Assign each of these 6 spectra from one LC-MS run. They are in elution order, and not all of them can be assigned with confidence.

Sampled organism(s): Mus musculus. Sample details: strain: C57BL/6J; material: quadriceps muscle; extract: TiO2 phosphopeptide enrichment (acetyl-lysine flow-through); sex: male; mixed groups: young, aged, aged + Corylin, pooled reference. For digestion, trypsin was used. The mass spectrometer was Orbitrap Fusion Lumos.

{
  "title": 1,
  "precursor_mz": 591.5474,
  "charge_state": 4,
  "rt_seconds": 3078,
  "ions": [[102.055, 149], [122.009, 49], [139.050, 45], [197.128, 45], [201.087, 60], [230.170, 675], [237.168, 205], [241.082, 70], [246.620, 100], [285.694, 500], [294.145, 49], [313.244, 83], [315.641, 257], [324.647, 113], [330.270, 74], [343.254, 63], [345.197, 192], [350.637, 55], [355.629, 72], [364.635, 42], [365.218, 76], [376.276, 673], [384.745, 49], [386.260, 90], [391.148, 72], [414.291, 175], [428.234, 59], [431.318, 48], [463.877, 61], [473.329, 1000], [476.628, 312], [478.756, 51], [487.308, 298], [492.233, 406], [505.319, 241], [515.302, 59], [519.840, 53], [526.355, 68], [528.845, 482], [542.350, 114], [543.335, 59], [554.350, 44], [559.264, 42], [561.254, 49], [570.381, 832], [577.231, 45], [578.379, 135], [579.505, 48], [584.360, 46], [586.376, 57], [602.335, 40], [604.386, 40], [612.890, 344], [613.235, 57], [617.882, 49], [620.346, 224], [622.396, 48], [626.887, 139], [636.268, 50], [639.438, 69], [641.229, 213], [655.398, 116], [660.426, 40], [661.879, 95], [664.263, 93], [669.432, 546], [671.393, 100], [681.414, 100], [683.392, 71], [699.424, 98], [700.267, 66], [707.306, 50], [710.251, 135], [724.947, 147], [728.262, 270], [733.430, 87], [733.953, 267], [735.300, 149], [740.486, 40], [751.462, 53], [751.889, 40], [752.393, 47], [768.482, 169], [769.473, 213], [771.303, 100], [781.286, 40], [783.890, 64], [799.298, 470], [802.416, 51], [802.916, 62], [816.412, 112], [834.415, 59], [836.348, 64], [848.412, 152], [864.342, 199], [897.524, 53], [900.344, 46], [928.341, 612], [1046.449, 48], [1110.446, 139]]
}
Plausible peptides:
- (tmt)-DM(ox)C(mmts)SAQ(deam)LS(ph)VK(tmt)EPPK(tmt), 90%
Ions assigned:
* 473.329 = y2
* 570.381 = y3
* 230.170 = cleaved tag
* 376.276 = y1
* 928.341 = b6
* 669.432 = y8-98^2+
* 285.694 = y3^2+
* 528.845 = y5^2+
* 799.298 = b5
* 492.233 = b2
* 612.890 = y7-98^2+
* 487.308 = int. K(tmt)E
* 728.262 = b4
* 733.953 = y9-98^2+
* 769.473 = y10-98^2+
* 641.229 = b3
* 237.168 = y2^2+
* 864.342 = b6-64
* 345.197 = b1
* 848.412 = b11-98^2+
* 102.055 = imm E
* 735.300 = b5-64
* 1110.446 = b8-98
* 710.251 = b4-18
* 578.379 = y6^2+
* 681.414 = y4-18
* 771.303 = a5
* 699.424 = y4
* 661.879 = y7^2+
* 664.263 = b4-64
* 700.267 = a4
* 783.890 = b10-98^2+
* 201.087 = int. AQ(deam)
* 428.234 = b2-64
* 586.376 = int. VK(tmt)E
* 613.235 = a3
* 519.840 = y5-18^2+
* 900.344 = a6
* 584.360 = int. K(tmt)EP
* 577.231 = b3-64
* 781.286 = b5-18

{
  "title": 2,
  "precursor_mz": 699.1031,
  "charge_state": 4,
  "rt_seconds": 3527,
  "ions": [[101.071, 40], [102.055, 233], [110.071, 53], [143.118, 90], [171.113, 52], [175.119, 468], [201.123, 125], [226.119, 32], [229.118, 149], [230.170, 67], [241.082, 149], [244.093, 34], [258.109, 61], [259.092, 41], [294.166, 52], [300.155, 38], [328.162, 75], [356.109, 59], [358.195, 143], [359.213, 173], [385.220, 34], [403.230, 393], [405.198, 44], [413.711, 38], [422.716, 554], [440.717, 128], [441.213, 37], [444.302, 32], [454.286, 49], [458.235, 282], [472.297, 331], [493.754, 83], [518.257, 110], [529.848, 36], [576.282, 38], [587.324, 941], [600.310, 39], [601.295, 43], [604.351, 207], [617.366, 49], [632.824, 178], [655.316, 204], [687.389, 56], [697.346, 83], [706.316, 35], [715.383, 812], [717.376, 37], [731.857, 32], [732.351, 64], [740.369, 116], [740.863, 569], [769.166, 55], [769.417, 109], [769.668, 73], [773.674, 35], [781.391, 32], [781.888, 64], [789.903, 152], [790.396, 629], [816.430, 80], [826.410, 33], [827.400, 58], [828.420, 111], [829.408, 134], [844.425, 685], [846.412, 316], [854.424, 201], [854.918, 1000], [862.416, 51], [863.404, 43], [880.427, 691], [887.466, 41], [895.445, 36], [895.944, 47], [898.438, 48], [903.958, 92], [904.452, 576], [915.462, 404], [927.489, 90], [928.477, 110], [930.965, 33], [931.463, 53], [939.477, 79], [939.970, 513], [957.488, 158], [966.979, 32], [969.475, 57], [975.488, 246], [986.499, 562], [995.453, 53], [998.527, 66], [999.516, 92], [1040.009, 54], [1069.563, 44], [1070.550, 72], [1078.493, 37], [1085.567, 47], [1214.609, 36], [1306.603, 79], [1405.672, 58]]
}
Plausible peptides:
- (tmt)-EIDQEAAVEVSQ(deam)LRDPQHDLDR, 99%
Ions assigned:
* 854.918 = y14^2+
* 587.324 = b3
* 715.383 = b4
* 880.427 = y7
* 844.425 = b5
* 790.396 = y13^2+
* 904.452 = y15^2+
* 740.863 = y12^2+
* 986.499 = b7
* 939.970 = y16^2+
* 175.119 = y1
* 915.462 = b6
* 403.230 = y3
* 472.297 = b2
* 975.488 = y17^2+
* 102.055 = imm E
* 655.316 = y5
* 632.824 = y10^2+
* 359.213 = b1
* 957.488 = b15^2+
* 229.118 = int. ID
* 440.717 = y7^2+
* 201.123 = int. ID-28
* 518.257 = y4
* 143.118 = int. AV-28
* 697.346 = y11^2+
* 816.430 = a5
* 328.162 = y5^2+
* 230.170 = cleaved tag
* 781.888 = y13-17^2+
* 732.351 = y12-17^2+
* 258.109 = int. QE
* 827.400 = b5-17
* 969.475 = b7-17
* 687.389 = a4
* 1040.009 = y18^2+
* 995.453 = y8
* 110.071 = imm H
* 931.463 = y16-17^2+
* 171.113 = int. AV
* 862.416 = y7-18
* 454.286 = b2-18
* 898.438 = b6-17
* 1085.567 = b8
* 895.944 = y15-17^2+
* 863.404 = y7-17
* 887.466 = a6
* 101.071 = imm Q
* 576.282 = y9^2+
* 300.155 = int. AVE
* 895.445 = y15-18^2+
* 1214.609 = b9
* 706.316 = int. PQHDLD
* 385.220 = y3-18
* 244.093 = int. DQ
* 826.410 = b5-18
* 930.965 = y16-18^2+
* 444.302 = a2
* 781.391 = y13-18^2+
* 226.119 = int. PQ
* 731.857 = y12-18^2+
* 966.979 = y17-17^2+

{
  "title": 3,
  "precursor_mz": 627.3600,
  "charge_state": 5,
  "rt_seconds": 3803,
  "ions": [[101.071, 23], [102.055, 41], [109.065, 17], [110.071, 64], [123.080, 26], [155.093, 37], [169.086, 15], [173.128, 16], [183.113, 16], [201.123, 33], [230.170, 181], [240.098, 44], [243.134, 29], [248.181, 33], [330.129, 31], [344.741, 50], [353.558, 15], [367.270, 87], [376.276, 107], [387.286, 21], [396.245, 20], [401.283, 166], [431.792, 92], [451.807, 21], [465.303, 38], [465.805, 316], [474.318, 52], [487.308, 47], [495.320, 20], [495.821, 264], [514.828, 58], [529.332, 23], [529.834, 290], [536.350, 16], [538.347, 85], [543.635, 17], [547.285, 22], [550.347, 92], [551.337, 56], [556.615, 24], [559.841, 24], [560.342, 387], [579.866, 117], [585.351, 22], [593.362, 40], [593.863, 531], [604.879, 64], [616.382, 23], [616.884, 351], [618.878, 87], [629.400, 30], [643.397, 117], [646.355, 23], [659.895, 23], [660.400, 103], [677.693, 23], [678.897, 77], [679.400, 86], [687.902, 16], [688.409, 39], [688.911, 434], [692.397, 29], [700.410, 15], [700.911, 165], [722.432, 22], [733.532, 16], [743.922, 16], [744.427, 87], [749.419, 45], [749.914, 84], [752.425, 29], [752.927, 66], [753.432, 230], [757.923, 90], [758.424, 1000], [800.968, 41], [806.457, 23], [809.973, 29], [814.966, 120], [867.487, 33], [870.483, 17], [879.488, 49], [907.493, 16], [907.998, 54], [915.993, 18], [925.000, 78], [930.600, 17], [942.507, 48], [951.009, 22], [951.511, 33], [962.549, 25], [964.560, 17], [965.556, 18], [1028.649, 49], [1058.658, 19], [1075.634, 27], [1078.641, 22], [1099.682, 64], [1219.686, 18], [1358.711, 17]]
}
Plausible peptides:
- (tmt)-VK(tmt)LEQ(deam)QVDDLEGSLEQEK(tmt)K(tmt), 70%
- (tmt)-VK(tmt)LEQQ(deam)VDDLEGSLEQEK(tmt)K(tmt), 10%
Ions assigned, assuming the first:
* 688.911 = y8^2+
* 560.342 = y5^2+
* 616.884 = y6^2+
* 495.821 = y4^2+
* 753.432 = y9^2+
* 230.170 = cleaved tag
* 376.276 = y1
* 660.400 = y7^2+
* 431.792 = y3^2+
* 757.923 = b9^2+
* 744.427 = y9-18^2+
* 367.270 = y2^2+
* 925.000 = y12^2+
* 551.337 = y5-18^2+
* 942.507 = b13-17^2+
* 487.308 = y4-17^2+
* 749.419 = b9-17^2+
* 102.055 = imm E
* 800.968 = y10-18^2+
* 593.362 = b6^2+
* 951.511 = b13^2+ 13C
* 867.487 = y11^2+
* 330.129 = int. VDD
* 809.973 = y10^2+
* 529.332 = b5^2+
* 101.071 = imm Q
* 951.009 = b13^2+
* 915.993 = y12-18^2+
* 870.483 = b11-17^2+
* 733.532 = y2
* 907.493 = b12^2+
* 700.410 = b8^2+

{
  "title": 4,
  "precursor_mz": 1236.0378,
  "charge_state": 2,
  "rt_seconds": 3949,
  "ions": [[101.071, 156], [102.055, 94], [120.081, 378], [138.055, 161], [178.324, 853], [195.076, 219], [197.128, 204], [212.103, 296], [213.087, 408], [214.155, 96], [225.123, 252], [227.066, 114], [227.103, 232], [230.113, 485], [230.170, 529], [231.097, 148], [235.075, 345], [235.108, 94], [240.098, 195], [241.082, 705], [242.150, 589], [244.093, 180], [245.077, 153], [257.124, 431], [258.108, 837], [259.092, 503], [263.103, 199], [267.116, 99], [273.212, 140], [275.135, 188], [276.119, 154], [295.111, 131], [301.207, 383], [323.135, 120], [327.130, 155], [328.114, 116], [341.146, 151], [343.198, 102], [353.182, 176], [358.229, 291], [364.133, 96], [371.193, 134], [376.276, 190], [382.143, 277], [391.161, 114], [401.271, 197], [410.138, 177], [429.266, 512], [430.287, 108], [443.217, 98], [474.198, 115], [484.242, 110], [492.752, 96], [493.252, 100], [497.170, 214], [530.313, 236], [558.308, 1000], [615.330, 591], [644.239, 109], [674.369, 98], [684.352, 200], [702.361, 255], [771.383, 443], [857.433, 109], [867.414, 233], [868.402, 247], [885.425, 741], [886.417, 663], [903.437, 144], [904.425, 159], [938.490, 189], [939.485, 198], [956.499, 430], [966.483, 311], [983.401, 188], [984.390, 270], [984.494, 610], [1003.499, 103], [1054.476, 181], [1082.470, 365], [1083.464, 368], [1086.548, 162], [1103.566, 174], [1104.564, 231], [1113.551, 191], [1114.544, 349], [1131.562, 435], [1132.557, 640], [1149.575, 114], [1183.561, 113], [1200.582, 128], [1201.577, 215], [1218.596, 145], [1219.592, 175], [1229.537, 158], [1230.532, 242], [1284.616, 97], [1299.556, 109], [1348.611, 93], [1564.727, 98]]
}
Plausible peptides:
- (tmt)-AGAEGSS(ph)NVFSM(ox)FDQTQIQE, 95%
Ions assigned:
* 558.308 = b4
* 258.108 = y2-18
* 885.425 = b8-98
* 984.494 = b9-98
* 615.330 = b5
* 230.170 = cleaved tag
* 429.266 = b3
* 259.092 = y2-17
* 771.383 = b7-98
* 1131.562 = b10-98
* 301.207 = b1
* 120.081 = imm F
* 1083.464 = b9 13C
* 1082.470 = b9
* 358.229 = b2
* 382.143 = int. FSM(ox)
* 702.361 = b6
* 530.313 = a4
* 497.170 = int. SM(ox)FD
* 684.352 = b6-18
* 401.271 = a3
* 983.401 = b8
* 1054.476 = a9
* 410.138 = int. M(ox)FD
* 1219.592 = b11-98 13C
* 1229.537 = b10
* 101.071 = imm Q
* 276.119 = y2
* 1218.596 = b11-98
* 273.212 = a1
* 371.193 = y3-18
* 391.161 = int. FDQ
* 1299.556 = b11-17
* 343.198 = int. TQI
* 674.369 = a6
* 364.133 = int. FSM(ox)-18
* 102.055 = imm E

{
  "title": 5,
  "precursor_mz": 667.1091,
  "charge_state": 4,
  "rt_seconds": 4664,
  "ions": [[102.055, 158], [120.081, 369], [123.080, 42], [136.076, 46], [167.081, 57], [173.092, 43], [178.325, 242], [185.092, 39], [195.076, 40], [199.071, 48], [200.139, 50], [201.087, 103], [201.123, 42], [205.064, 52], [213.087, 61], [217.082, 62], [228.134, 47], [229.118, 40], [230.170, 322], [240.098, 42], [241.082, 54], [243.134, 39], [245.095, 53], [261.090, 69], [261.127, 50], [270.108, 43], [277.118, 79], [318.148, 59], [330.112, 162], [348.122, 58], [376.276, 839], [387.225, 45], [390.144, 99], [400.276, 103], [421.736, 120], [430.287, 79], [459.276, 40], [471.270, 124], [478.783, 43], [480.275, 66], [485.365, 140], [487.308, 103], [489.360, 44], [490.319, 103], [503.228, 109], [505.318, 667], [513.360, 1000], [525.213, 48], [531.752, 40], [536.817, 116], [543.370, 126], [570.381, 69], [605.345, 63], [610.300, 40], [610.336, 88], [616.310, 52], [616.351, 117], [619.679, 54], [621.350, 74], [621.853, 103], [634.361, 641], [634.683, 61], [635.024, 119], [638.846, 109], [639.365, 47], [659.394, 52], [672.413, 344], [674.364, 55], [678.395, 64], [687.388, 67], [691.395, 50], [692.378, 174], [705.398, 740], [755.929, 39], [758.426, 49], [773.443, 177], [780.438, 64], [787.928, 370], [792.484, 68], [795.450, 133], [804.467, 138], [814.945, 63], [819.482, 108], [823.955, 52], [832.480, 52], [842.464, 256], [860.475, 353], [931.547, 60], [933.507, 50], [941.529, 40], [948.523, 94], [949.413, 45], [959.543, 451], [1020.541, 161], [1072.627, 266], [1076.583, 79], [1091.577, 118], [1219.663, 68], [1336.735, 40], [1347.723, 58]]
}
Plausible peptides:
- (tmt)-LGIPM(diox)SVLM(ox)GANIASEVAEEK(tmt), 85%
Ions assigned:
* 513.360 = b3
* 376.276 = y1
* 705.398 = y4
* 505.318 = y2
* 634.361 = y3
* 959.543 = b7
* 860.475 = b6
* 230.170 = cleaved tag
* 1072.627 = b8
* 842.464 = b6-18
* 773.443 = b5
* 330.112 = int. PM(diox)S-18
* 1020.541 = y7
* 102.055 = imm E
* 485.365 = a3
* 804.467 = y5
* 1091.577 = y8
* 616.351 = y3-18
* 487.308 = y2-18
* 400.276 = b2
* 201.087 = int. AE
* 390.144 = int. M(ox)GAN
* 261.090 = int. PM(diox)
* 1219.663 = b9
* 687.388 = y4-18
* 217.082 = int. SE
* 931.547 = a7
* 318.148 = int. LM(ox)G
* 1347.723 = b11
* 348.122 = int. PM(diox)S
* 832.480 = a6
* 205.064 = int. M(ox)G
* 200.139 = int. NI-28
* 261.127 = int. LM(ox)
* 933.507 = y6
* 199.071 = int. SE-18
* 228.134 = int. NI
* 173.092 = int. AE-28
* 201.123 = int. EV-28
* 229.118 = int. EV
* 941.529 = b7-18

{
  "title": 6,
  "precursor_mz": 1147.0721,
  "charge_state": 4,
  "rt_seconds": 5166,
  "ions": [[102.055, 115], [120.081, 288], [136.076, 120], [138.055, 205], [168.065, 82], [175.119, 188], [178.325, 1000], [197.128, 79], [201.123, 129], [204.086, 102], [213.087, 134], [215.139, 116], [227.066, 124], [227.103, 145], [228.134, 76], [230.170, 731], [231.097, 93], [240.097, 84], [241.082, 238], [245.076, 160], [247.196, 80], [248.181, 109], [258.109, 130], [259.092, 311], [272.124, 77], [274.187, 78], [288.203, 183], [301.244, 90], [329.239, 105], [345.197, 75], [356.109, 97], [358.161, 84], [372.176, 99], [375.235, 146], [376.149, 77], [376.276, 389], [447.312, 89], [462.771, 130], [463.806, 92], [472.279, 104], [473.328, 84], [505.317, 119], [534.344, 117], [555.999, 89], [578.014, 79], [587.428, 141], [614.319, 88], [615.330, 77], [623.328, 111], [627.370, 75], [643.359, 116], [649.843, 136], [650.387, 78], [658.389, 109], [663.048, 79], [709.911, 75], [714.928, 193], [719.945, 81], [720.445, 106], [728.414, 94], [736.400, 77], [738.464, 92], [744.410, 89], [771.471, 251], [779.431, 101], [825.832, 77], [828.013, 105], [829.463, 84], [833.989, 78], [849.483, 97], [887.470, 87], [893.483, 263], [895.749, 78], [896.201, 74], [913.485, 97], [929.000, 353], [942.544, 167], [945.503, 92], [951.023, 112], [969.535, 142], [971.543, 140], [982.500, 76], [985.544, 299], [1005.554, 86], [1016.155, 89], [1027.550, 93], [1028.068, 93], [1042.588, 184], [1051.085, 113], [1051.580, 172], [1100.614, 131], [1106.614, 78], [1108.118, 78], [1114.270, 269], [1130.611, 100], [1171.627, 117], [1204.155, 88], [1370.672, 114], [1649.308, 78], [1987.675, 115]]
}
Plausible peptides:
- (tmt)-TGPAATTLS(ph)DTAAAESLVDSSEVTVIGFFK(tmt)DVESDSAK(tmt) at M+1, 40%
- (tmt)-TGPAATTLSDT(ph)AAAESLVDSSEVTVIGFFK(tmt)DVESDSAK(tmt) at M+1, 30%
- (tmt)-TGPAATTLSDTAAAES(ph)LVDSSEVTVIGFFK(tmt)DVESDSAK(tmt) at M+1, 5%
- (tmt)-TGPAATTLSDTAAAESLVDS(ph)SEVTVIGFFK(tmt)DVESDSAK(tmt) at M+1, 5%
Ions assigned, assuming the first:
* 230.170 = cleaved tag
* 376.276 = y1
* 120.081 = imm F
* 1051.580 = y15^2+ 13C
* 942.544 = b8
* 1100.614 = y16^2+
* 534.344 = y3
* 102.055 = imm E
* 1051.085 = y15^2+
* 951.023 = y13^2+
* 728.414 = b6
* 447.312 = y2
* 829.463 = b7
* 736.400 = y5
* 627.370 = b5